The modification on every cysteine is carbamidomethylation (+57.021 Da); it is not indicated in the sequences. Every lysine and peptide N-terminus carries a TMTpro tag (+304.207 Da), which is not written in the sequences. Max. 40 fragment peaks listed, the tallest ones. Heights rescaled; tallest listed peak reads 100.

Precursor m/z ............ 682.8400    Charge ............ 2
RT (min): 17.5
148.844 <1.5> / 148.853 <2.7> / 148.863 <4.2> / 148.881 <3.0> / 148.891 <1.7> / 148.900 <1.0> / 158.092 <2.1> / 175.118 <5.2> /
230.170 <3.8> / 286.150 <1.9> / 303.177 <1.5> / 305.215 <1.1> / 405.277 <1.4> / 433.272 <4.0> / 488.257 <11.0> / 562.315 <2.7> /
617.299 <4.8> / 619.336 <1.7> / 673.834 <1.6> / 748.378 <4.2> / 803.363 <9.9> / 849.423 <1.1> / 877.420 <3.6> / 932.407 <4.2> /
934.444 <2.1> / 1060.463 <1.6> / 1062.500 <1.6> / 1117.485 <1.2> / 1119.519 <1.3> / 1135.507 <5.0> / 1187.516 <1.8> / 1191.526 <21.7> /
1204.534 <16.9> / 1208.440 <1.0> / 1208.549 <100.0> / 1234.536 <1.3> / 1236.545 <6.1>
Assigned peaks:
  175.118 y1
  303.177 y3
  488.257 y5
  617.299 y6
  803.363 y8
  932.407 y9
  433.272 b1
  562.315 b2
  619.336 b3
  748.378 b4
  877.420 b5
  934.444 b6
  1062.500 b7
  1119.519 b8
  158.092 y1-NH3
  286.150 y3-NH3
  405.277 a1
  849.423 a5
  673.834 prec-H2O++
  305.215 intact tag
Peptide: QEGEEGQGAR
Conf.: high
Other possibilities: none found
Mods: only the fixed ones
Elemental formula: C48[13C]7H90N16[15N]2O22
Calculated mass: 1363.6653 Da
Error: +0.1 ppm
Share of listed intensity explained: 28%
From protein: Apoptosis-enhancing nuclease (Aen, Q9CZI9)
Organism: Mus musculus
Measured neutral mass: 1363.665 Da

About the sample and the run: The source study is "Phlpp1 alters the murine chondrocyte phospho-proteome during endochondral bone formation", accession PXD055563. The biological material was derived from Mus musculus. The sample: material: chondrocytes; extract: total protein (unenriched); fraction: 01. Proteolysis: trypsin. Instrument = Orbitrap Fusion Lumos.